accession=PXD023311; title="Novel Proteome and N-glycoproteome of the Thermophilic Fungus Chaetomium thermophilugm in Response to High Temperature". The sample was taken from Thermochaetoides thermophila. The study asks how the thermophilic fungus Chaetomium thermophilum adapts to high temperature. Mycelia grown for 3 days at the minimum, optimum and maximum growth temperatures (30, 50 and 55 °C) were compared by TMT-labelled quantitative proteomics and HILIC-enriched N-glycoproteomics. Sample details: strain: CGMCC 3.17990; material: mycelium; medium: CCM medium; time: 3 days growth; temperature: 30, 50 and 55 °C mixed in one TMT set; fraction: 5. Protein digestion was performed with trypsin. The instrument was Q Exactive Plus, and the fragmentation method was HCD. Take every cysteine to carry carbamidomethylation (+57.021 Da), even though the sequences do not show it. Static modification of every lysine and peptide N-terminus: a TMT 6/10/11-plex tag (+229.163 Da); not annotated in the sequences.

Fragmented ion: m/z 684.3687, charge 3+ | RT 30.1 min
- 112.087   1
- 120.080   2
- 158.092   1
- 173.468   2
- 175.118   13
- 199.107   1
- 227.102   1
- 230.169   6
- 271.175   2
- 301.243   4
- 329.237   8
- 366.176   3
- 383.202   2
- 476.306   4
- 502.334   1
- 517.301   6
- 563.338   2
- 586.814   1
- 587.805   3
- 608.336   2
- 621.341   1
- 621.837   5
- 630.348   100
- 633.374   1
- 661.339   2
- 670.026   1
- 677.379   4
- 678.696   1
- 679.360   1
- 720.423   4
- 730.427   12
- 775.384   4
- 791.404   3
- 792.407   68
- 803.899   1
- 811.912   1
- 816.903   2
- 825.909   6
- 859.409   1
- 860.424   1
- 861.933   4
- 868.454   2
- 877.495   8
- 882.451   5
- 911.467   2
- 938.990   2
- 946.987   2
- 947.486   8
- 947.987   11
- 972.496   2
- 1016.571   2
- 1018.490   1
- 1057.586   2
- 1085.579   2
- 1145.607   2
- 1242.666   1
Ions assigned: 175.118 -> y1 +R | 502.334 -> y4 +TLL | 633.374 -> y5 +M | 730.427 -> y6 +P | 877.495 -> y7 +F | 517.301 -> y8(2+) +R | 630.348 -> y10(2+) +PE | 861.933 -> y14(2+) | 329.237 -> b1 +V | 476.306 -> b2 +F | 563.338 -> b3 +S | 677.379 -> b4 +N | 792.407 -> b5 +D | 587.805 -> b8(2+) +PER | 661.339 -> b9(2+) +F | 775.384 -> b11(2+) +PM | 825.909 -> b12(2+) +T | 882.451 -> b13(2+) +L | 938.990 -> b14(2+) +L | 158.092 -> y1-NH3 | 271.175 -> y2-NH3 | 1016.571 -> y8-NH3 | 1145.607 -> y9-NH3 | 1242.666 -> y10-NH3 | 621.341 -> y10-H2O(2+) | 621.837 -> y10-NH3(2+) | 816.903 -> b12-H2O(2+) | 301.243 -> a1 | 678.696 -> precursor-NH3(3+) | 199.107 -> int(PE-CO) | 227.102 -> int(PE) | 383.202 -> int(PER) | 112.087 -> immonium R-NH3 | 120.080 -> immonium F | 230.169 -> cleaved tag
Likeliest peptide: VFSNDPERFPMTLLR (confident)
PTMs: only the fixed ones; Theoretical neutral mass: 2050.0873 Da; Precursor error: -1.5 ppm; Matched intensity: 84%; Bond coverage: 13 of 14; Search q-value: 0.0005; From protein: Probable alpha/beta-glucosidase agdC (CTHT_0050770, G0SD45); Protein positions: 330-344; Neutral mass: 2050.084 Da